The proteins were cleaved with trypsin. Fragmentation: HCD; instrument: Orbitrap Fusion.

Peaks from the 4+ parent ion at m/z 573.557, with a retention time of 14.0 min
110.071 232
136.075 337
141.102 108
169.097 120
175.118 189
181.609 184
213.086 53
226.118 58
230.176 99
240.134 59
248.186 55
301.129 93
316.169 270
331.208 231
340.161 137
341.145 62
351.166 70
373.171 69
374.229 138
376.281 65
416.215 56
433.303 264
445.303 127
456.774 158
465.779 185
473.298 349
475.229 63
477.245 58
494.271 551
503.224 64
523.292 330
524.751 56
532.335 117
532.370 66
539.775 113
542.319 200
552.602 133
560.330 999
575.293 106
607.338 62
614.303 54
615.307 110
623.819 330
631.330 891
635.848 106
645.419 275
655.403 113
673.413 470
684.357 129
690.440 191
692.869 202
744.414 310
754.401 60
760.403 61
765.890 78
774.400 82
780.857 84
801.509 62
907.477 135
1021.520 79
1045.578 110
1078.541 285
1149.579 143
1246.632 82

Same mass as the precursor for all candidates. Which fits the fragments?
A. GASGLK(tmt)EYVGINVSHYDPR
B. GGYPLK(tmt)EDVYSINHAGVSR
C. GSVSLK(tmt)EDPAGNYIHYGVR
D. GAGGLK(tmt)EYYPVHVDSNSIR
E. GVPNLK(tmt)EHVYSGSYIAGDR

Choose C, GSVSLK(tmt)EDPAGNYIHYGVR. b and y ions matched to peaks: 1 for A, 1 for B, 23 for C, 1 for D and 1 for E.

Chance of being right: 99%
Fragment annotation: y5 at 631.330, y4 at 494.271, immonium Y at 136.075, y11++ at 623.819, b8++ at 523.292, y6 at 744.414, y9 at 1078.541, y5++ at 316.169, immonium H at 110.071, y3 at 331.208, b12++ at 692.869, y1 at 175.118, b7++ at 465.779, b7-H2O++ at 456.774, y10 at 1149.579, int. PAGN at 340.161, y7 at 907.477, b12-NH3++ at 684.357, int. PA at 169.097, y9++ at 539.775, b8 at 1045.578, y11-NH3++ at 615.307, int. PA-CO at 141.102, y10++ at 575.293, b11++ at 635.848, int. HY at 301.129, b13++ at 774.400, y11 at 1246.632, y8 at 1021.520, b13-NH3++ at 765.890, int. PAGNY at 503.224, b6 at 801.509, b10++ at 607.338, int. DPAG at 341.145, b3-H2O at 226.118, y4-NH3 at 477.245, y11+++ at 416.215, y5-NH3 at 614.303, int. DP at 213.086